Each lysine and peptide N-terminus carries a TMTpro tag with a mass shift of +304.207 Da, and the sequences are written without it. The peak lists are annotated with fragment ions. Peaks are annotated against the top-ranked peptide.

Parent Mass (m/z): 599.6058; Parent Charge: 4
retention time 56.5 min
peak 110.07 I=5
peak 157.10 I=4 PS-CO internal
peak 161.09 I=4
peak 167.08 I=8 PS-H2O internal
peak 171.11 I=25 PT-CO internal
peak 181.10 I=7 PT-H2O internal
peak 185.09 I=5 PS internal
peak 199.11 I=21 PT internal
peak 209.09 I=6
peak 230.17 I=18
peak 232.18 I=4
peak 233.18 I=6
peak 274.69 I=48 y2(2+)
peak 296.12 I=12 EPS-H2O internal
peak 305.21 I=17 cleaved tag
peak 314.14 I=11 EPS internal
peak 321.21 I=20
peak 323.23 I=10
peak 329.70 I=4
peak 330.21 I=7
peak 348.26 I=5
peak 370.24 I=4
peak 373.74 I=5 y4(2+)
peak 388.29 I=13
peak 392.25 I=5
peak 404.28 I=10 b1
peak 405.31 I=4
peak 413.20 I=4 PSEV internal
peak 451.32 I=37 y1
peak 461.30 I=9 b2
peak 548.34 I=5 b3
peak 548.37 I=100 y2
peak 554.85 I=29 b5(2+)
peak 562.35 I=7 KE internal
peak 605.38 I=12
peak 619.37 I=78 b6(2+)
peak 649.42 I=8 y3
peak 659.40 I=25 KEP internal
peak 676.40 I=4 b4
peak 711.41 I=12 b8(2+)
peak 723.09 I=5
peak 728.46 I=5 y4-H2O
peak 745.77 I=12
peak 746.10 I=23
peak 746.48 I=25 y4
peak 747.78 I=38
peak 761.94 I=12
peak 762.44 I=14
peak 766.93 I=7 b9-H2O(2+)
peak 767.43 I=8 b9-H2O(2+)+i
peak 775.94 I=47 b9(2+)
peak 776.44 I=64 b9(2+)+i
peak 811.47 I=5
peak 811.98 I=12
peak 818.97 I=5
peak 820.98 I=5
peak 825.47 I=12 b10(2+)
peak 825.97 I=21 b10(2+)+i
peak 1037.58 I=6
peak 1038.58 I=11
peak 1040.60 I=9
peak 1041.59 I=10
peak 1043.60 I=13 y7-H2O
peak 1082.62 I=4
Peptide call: VGSQKEPSEVPTPK
Match probability: 0.99
Modified residues: only the fixed ones | Elemental formula: C88[13C]21H182N20[15N]6O32 | Backbone bonds with an ion: 12 of 13 | Protein: High mobility group protein HMG-I/HMG-Y (HMGA1, P17096) | Protein positions: 42-55 | Measured neutral mass: 2394.394 Da | Termini: one end was not made by the enzyme | Residues the ladder does not order: P7-S8

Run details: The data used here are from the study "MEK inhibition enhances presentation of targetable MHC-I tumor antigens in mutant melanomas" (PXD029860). Organism of origin: Homo sapiens. Experimental condition: strain: SK-MEL-28; material: melanoma cells. The protease used was trypsin. Spectra from Orbitrap Exploris 480, fragmentation method HCD.